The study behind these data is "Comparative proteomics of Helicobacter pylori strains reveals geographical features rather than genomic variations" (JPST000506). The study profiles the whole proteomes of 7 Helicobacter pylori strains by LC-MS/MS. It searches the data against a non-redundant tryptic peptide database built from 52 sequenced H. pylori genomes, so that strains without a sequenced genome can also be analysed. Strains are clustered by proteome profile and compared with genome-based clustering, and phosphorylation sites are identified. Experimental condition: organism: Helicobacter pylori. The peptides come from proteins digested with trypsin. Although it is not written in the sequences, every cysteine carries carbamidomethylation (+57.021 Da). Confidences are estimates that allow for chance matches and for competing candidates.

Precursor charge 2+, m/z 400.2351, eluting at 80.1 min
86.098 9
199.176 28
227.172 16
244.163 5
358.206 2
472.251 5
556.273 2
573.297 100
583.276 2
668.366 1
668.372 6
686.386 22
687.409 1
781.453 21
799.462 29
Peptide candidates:
1) LLTNNPK	0.99
PTMs: none | Monoisotopic mass: 798.4600 Da | Error: -5.4 ppm | Matched intensity: 90% | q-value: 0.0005 | Protein match: GTP cyclohydrolase-2 (ribA, O08315)
What each peak is: 244.163 is y2 +PK | 358.206 is y3 +N | 472.251 is y4 +N | 573.297 is y5 +T | 686.386 is y6 +L | 227.172 is b2 +LL | 556.273 is y5-NH3 | 668.372 is y6-H2O | 199.176 is a2 | 799.462 is prec | 86.098 is imm(L/I)